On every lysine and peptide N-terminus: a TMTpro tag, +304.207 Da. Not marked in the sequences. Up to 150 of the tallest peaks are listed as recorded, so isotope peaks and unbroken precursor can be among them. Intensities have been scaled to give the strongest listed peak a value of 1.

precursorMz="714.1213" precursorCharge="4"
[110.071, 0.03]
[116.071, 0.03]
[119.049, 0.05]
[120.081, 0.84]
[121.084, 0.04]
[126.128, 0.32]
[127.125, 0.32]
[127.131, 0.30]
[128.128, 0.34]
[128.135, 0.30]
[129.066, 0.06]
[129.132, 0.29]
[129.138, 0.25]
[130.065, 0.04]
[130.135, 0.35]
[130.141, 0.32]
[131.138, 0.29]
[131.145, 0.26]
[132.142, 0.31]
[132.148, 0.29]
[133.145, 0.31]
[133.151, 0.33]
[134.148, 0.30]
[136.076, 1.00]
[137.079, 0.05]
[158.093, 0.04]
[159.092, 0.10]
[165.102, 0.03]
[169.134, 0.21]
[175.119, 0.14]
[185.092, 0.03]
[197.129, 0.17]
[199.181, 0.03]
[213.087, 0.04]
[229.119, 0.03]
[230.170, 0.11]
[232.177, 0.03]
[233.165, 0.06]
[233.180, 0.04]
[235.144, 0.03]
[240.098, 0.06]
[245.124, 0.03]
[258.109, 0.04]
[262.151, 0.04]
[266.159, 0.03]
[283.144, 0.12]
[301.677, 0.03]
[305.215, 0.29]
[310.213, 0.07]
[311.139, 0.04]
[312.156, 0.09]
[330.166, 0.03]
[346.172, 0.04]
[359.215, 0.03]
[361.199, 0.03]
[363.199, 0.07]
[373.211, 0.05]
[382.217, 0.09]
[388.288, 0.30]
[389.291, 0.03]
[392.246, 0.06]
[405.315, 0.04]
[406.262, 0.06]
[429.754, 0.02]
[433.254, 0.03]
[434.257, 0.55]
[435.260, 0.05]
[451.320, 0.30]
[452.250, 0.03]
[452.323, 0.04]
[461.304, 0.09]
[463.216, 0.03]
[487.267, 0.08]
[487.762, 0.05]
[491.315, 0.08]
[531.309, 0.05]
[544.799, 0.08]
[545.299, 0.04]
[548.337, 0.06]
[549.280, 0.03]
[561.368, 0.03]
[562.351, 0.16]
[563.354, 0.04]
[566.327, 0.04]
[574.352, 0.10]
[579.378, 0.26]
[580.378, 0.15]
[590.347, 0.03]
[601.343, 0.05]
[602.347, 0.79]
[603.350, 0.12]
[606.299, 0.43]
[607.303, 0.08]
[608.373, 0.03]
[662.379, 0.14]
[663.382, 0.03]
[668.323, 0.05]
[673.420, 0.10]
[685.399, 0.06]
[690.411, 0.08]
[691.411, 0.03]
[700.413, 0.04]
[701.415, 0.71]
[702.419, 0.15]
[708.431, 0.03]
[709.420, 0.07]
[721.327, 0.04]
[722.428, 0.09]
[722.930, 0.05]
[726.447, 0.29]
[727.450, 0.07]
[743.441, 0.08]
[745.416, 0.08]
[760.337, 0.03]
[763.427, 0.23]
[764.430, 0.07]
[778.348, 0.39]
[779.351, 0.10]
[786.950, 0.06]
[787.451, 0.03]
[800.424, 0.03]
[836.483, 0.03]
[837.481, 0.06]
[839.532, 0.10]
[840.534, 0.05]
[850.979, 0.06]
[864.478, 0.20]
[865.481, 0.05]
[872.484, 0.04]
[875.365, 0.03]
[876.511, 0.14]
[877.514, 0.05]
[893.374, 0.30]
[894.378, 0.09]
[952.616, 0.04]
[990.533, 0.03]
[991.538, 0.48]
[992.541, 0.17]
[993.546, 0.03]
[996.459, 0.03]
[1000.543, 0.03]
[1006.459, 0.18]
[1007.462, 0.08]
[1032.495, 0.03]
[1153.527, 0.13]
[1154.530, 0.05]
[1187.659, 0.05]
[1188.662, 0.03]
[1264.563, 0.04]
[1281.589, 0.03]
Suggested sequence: EPAVYFKEQFLDGDGWTSR
P(correct): 99%
Modified residues: only the fixed ones; Theoretical neutral mass: 2852.4630 Da; Error: -2.4 ppm; Backbone bonds with an ion: 17 of 18; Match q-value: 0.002; Species: Homo sapiens; Precursor neutral mass: 2852.456 Da; Termini: one end was not made by the enzyme; Residues the ladder does not order: F6-K7
Marked peaks: 136.076 = Y immonium, 120.081 = F immonium, 602.347 = b3, 701.415 = b4, 434.257 = b1, 606.299 = y5, 778.348 = y7, 130.135 = reporter, 128.128 = reporter, 133.151 = reporter, 126.128 = reporter, 130.141 = reporter, 127.125 = reporter, 132.142 = reporter, 133.145 = reporter, 134.148 = reporter, 893.374 = y8, 128.135 = reporter, 127.131 = reporter, 131.138 = reporter, 305.215 = tag ion, 129.132 = reporter, 132.148 = reporter, 131.145 = reporter, 129.138 = reporter, 864.478 = b5, 1006.459 = y9, 562.351 = int KE, 702.419 = b4+i, 580.378 = int FK, 175.119 = y1, 1153.527 = y10, 603.350 = b3+i, 283.144 = int YF-CO, 673.420 = a4, 574.352 = a3, 779.351 = y7+i, 159.092 = W immonium, 894.378 = y8+i, 722.428 = b7^2, 1007.462 = y9+i, 690.411 = int KEQ, 743.441 = int YFK, 607.303 = y5+i, 709.420 = int FKE, 363.199 = y3, 240.098 = int EQ-H2O, 837.481 = int FKEQ, 406.262 = a1, 786.950 = b8^2, 850.979 = b9^2, 1154.530 = y10+i, 531.309 = b2, 865.481 = b5+i, 435.260 = b1+i, 722.930 = b7^2+i, 137.079 = Y immonium+i, 872.484 = int YFKE, 563.354 = int KE+i, 262.151 = y2, 258.109 = int EQ, 721.327 = y6, 158.093 = y1-NH3, 311.139 = int YF, 121.084 = F immonium+i, 346.172 = y3-NH3, 1264.563 = y11-NH3, 787.451 = b8^2+i, 691.411 = int FKE-H2O, 549.280 = y4, 836.483 = a5, 245.124 = y2-NH3, 229.119 = int LD, 760.337 = y7-H2O, 1281.589 = y11, 875.365 = y8-H2O

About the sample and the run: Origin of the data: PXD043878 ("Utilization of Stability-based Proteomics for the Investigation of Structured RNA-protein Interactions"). Organism(s): Homo sapiens. Conditions of this sample: strain: LNCaP; material: nuclear lysate. Protease for the digest: trypsin. Fragmentation was carried out by HCD, with Orbitrap Exploris 480 as the instrument.